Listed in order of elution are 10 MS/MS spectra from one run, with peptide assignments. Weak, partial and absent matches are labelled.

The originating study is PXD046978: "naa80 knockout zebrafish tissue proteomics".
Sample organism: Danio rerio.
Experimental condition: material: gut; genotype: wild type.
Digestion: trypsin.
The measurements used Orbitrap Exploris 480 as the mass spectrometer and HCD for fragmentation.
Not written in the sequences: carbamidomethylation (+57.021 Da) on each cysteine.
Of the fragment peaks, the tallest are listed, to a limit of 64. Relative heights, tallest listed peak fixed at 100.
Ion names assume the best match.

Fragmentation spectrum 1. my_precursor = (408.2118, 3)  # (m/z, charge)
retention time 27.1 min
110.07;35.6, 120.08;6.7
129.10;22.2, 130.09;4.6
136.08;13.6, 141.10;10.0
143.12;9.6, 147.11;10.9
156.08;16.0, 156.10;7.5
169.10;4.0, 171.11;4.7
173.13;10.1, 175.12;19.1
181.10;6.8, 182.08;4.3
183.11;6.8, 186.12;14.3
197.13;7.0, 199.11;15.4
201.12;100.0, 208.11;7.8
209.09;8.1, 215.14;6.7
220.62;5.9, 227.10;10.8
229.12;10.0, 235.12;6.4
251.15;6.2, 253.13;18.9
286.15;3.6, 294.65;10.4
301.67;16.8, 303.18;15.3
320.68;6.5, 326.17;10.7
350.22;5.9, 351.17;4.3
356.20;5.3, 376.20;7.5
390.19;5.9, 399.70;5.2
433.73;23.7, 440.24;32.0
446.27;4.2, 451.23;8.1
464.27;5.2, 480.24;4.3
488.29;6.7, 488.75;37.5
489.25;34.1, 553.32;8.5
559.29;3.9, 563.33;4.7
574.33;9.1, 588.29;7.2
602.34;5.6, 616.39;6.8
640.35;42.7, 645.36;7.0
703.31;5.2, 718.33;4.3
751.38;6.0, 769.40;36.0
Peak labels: 175.12 -> y1+ +R, 303.18 -> y2+ +Q, 440.24 -> y3+ +H, 220.62 -> y3++, 553.32 -> y4+ +I, 640.35 -> y5+ +S, 320.68 -> y5++, 769.40 -> y6+ +E, 433.73 -> y7++ +P, 229.12 -> b2+ +DI, 286.15 -> y2-NH3+, 751.38 -> y6-H2O+, 376.20 -> y6-H2O++, 488.75 -> y8-H2O++, 489.25 -> y8-NH3++, 201.12 -> a2+, 199.11 -> int. PE-CO, 209.09 -> int. PE-H2O, 227.10 -> int. PE, 251.15 -> int. IH, 110.07 -> Imm-H
Putative peptide: DIQPESIHQR
Confidence: very high
Modifications: none
Monoisotopic mass: 1221.6102 Da
Error: +2.8 ppm
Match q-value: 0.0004
Taxon: Danio rerio

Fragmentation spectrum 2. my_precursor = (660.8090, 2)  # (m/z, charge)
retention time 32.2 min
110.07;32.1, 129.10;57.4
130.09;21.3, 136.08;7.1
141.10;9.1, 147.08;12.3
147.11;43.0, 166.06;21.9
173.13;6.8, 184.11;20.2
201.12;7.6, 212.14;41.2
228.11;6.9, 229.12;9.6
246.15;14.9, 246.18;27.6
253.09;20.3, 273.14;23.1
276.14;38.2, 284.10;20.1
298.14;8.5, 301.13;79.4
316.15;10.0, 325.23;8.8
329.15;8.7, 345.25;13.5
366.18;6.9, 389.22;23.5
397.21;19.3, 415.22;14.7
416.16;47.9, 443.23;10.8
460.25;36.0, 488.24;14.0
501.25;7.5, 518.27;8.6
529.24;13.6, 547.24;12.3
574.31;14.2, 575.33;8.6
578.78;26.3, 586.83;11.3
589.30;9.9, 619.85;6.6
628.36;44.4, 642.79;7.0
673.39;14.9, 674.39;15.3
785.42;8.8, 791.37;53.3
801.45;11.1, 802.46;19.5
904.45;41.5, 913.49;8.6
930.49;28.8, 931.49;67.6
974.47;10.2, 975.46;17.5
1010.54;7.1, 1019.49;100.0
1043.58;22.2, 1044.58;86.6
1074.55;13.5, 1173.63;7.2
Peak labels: 460.25 -> y4+, 589.30 -> y5+ +E, 791.37 -> y7+ +MA, 904.45 -> y8+ +I, 1019.49 -> y9+ +D, 578.78 -> y10++ +H, 301.13 -> b2+ +YH, 416.16 -> b3+ +D, 529.24 -> b4+ +I, 443.23 -> y4-NH3+, 501.25 -> y9-H2O++, 273.14 -> a2+, 298.14 -> int. AEP, 366.18 -> int. HDI, 110.07 -> Imm-H, 136.08 -> Imm-Y
Putative peptide: YHDIMAEPTSR via the M+1 peak
Confidence: very high
Modifications: none
Monoisotopic mass: 1318.5976 Da
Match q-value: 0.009
Taxon: Danio rerio

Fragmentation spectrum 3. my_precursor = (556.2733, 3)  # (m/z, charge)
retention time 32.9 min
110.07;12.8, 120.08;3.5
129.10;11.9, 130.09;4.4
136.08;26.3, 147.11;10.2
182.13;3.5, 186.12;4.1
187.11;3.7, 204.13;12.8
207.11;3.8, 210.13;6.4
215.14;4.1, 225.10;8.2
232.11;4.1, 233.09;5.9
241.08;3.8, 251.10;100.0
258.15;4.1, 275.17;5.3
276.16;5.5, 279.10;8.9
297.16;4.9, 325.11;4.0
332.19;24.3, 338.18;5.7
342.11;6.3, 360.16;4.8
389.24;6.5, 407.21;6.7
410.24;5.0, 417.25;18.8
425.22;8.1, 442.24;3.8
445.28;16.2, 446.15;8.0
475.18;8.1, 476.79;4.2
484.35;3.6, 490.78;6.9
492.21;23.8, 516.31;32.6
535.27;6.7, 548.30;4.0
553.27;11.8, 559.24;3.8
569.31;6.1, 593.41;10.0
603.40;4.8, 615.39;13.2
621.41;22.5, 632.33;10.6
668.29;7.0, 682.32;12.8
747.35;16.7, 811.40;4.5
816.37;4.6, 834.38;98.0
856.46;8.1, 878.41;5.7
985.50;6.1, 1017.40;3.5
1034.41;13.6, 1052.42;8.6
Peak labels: 147.11 -> y1+ +K, 204.13 -> y2+ +G, 275.17 -> y3+ +A, 332.19 -> y4+ +G, 445.28 -> y5+ +I, 516.31 -> y6+ +A, 615.39 -> y7+ +V, 856.46 -> y10+ +N[-17.0265]GS, 985.50 -> y11+ +E, 225.10 -> b2+ +HS, 338.18 -> b3+ +L, 425.22 -> b4+ +S, 553.27 -> b5+ +Q, 682.32 -> b6+ +E, 1052.42 -> b10+, 129.10 -> y1-H2O+, 130.09 -> y1-NH3+, 186.12 -> y2-H2O+, 187.11 -> y2-NH3+, 258.15 -> y3-NH3+, 407.21 -> b4-H2O+, 535.27 -> b5-H2O+, 1034.41 -> b10-H2O+, 110.07 -> Imm-H
Putative peptide: HSLSQEEN[-17.0265]GSVAIGAGK
Confidence: moderate

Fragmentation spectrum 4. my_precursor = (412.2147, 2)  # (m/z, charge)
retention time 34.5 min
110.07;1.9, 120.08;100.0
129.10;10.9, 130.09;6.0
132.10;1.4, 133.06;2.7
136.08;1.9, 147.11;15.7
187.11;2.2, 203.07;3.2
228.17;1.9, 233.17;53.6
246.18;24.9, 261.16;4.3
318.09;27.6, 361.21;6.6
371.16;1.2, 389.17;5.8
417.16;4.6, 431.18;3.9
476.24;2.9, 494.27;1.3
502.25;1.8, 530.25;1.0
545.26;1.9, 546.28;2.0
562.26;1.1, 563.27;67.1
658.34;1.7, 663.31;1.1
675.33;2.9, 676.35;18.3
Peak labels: 147.11 -> y1+ +K, 246.18 -> y2+ +V, 361.21 -> y3+ +D, 476.24 -> y4+ +D, 563.27 -> y5+ +S, 676.35 -> y6+ +I, 261.16 -> b2+ +FI, 129.10 -> y1-H2O+, 130.09 -> y1-NH3+, 228.17 -> y2-H2O+, 545.26 -> y5-H2O+, 658.34 -> y6-H2O+, 233.17 -> a2+, 203.07 -> int. SD, 318.09 -> int. SDD, 417.16 -> int. SDDV, 431.18 -> int. ISDD, 120.08 -> Imm-F
Putative peptide: FISDDVK
Confidence: very high
Modifications: none
Monoisotopic mass: 822.4123 Da
Error: +3.0 ppm
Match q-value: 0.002
Taxon: Danio rerio

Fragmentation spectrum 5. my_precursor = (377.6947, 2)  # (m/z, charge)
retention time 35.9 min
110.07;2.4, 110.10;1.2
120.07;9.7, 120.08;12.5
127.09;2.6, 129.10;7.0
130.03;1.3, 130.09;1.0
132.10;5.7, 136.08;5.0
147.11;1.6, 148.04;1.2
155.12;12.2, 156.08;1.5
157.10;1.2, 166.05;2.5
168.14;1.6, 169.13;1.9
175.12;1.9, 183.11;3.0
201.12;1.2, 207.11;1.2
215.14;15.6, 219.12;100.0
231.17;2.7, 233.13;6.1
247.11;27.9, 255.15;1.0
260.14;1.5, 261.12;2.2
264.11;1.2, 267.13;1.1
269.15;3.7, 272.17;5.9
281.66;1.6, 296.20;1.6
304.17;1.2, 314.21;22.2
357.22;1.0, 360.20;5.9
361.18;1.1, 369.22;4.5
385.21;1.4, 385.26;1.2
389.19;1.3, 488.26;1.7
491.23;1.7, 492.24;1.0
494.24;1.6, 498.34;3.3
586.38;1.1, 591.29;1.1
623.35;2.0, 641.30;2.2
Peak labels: 120.07 -> y1+ +T, 267.13 -> y2+ +F, 201.12 -> b2+ +TV, 357.22 -> b4+ +GV, 488.26 -> b5+ +M, 183.11 -> b2-H2O+, 120.08 -> Imm-F
Putative peptide: TVGVMFT
Confidence: very low

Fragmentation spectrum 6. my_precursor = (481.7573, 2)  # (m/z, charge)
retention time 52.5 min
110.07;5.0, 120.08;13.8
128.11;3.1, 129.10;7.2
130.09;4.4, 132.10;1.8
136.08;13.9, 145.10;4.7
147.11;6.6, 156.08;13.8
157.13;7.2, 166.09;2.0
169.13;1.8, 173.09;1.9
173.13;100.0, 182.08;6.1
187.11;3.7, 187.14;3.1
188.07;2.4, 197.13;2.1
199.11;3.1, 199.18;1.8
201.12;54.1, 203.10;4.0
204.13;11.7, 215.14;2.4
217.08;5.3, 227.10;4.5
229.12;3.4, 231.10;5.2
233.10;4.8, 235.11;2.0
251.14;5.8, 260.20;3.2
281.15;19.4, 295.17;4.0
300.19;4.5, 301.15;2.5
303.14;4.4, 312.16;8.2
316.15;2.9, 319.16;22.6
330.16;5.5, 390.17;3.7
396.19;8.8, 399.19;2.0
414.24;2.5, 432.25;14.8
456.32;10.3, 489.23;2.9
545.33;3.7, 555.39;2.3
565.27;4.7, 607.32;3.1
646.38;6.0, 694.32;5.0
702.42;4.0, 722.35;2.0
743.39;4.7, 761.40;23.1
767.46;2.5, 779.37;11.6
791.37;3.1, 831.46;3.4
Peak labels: 147.11 -> y1+ +K, 260.20 -> y2+ +L, 456.32 -> y4+ +PV, 555.39 -> y5+ +V, 702.42 -> y6+ +M[+15.9949], 831.46 -> y7+ +E, 129.10 -> y1-H2O+, 130.09 -> y1-NH3+, 767.46 -> y7-CH4SO+, 233.10 -> a2+
Putative peptide: MEM[+15.9949]VPVLK
Confidence: high
Modifications: oxidation on M3
Monoisotopic mass: 961.4977 Da
Error: +2.5 ppm
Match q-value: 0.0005
Taxon: Danio rerio

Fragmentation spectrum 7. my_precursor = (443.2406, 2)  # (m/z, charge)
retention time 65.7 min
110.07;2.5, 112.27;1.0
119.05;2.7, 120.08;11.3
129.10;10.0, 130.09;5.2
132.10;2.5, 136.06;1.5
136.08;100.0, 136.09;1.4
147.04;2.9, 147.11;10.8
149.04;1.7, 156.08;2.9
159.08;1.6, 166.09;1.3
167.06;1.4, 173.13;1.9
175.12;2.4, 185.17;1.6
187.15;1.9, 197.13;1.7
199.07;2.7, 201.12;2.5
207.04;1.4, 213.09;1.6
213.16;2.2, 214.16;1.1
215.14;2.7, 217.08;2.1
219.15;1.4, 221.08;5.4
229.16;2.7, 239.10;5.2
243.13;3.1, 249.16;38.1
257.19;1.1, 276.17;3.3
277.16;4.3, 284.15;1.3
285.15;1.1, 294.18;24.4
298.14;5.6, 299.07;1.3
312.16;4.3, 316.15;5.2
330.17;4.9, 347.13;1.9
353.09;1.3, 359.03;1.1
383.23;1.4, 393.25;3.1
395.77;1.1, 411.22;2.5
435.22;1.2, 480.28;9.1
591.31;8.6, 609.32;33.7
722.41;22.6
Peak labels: 147.11 -> y1+ +K, 294.18 -> y2+ +F, 393.25 -> y3+ +V, 480.28 -> y4+ +S, 609.32 -> y5+ +E, 722.41 -> y6+ +L, 277.16 -> b2+ +YL, 129.10 -> y1-H2O+, 130.09 -> y1-NH3+, 276.17 -> y2-H2O+, 591.31 -> y5-H2O+, 249.16 -> a2+, 199.07 -> int. ES-H2O, 215.14 -> int. LE-CO, 217.08 -> int. ES, 243.13 -> int. LE, 298.14 -> int. ESV-H2O, 312.16 -> int. LES-H2O, 316.15 -> int. ESV, 330.17 -> int. LES, 120.08 -> Imm-F, 136.08 -> Imm-Y
Putative peptide: YLESVFK
Confidence: very high
Modifications: none
Monoisotopic mass: 884.4644 Da
Error: +2.6 ppm
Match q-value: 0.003
Taxon: Danio rerio

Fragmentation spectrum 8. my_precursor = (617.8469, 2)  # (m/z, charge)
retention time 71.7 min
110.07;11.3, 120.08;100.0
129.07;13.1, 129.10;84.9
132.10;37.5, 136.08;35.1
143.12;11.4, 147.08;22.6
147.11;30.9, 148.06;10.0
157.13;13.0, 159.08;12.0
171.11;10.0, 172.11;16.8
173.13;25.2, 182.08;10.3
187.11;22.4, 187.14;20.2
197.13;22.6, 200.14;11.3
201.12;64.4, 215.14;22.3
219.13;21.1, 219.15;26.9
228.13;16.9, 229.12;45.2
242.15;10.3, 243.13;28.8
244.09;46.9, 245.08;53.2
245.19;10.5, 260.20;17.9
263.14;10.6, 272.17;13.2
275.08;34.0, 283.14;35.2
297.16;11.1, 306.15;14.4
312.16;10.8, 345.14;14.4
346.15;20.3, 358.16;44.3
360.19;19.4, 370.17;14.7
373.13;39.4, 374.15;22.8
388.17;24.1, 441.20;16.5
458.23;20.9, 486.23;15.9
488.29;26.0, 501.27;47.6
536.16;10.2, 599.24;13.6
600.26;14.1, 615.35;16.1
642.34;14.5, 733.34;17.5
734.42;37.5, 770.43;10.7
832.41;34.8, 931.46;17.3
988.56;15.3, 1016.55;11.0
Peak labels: 132.10 -> y1+ +L, 219.13 -> y2+ +S, 501.27 -> y5+ +PGQ, 988.56 -> y9+, 734.42 -> b6+, 1016.55 -> b9+ +PGQ, 201.12 -> y2-H2O+, 219.15 -> a2+, 283.14 -> int. PGQ, 360.19 -> int. PVY, 370.17 -> int. PGQS, 120.08 -> Imm-F, 136.08 -> Imm-Y
Putative peptide: FVKPVYPGQSL
Confidence: low

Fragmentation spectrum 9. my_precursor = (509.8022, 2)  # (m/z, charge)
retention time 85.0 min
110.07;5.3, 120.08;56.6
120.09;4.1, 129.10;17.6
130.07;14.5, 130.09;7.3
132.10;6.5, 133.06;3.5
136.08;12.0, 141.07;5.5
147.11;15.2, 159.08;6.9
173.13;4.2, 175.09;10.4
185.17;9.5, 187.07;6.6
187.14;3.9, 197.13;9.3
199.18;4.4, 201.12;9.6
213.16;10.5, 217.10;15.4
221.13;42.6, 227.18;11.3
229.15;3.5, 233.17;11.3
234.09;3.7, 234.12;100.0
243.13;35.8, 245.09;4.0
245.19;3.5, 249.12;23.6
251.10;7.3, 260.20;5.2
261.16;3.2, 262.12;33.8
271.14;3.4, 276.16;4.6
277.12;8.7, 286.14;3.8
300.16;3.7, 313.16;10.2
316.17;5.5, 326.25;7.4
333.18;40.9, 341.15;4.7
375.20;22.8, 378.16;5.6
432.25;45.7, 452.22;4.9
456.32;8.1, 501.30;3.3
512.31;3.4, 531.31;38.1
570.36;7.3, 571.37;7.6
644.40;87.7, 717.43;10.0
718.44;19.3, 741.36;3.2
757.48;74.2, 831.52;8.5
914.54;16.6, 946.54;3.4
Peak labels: 147.11 -> y1+ +K, 276.16 -> y2+ +E, 333.18 -> y3+ +G, 432.25 -> y4+ +V, 531.31 -> y5+ +V, 644.40 -> y6+ +L, 757.48 -> y7+ +I, 262.12 -> b2+ +NF, 375.20 -> b3+ +I, 129.10 -> y1-H2O+, 130.09 -> y1-NH3+, 245.09 -> b2-NH3+, 234.12 -> a2+, 159.08 -> int. GE-CO, 185.17 -> int. LV-CO, 187.07 -> int. GE, 199.18 -> int. IL-CO, 213.16 -> int. LV, 227.18 -> int. IL, 233.17 -> int. FI-CO, 261.16 -> int. FI, 286.14 -> int. VGE, 326.25 -> int. ILV, 120.08 -> Imm-F
Putative peptide: NFILVVGEK
Confidence: very high
Modifications: none
Monoisotopic mass: 1017.5859 Da
Error: +3.9 ppm
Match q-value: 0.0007

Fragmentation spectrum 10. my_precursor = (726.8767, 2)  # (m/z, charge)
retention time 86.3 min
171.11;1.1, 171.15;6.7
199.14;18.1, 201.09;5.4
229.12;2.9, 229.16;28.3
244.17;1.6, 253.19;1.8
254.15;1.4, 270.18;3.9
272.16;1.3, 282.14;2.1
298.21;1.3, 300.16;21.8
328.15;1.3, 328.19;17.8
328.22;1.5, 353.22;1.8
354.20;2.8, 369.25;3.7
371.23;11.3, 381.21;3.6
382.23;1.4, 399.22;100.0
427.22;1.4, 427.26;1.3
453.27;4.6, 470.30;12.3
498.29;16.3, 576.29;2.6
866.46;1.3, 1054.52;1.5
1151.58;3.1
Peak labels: none made
Putative peptide: no reliable match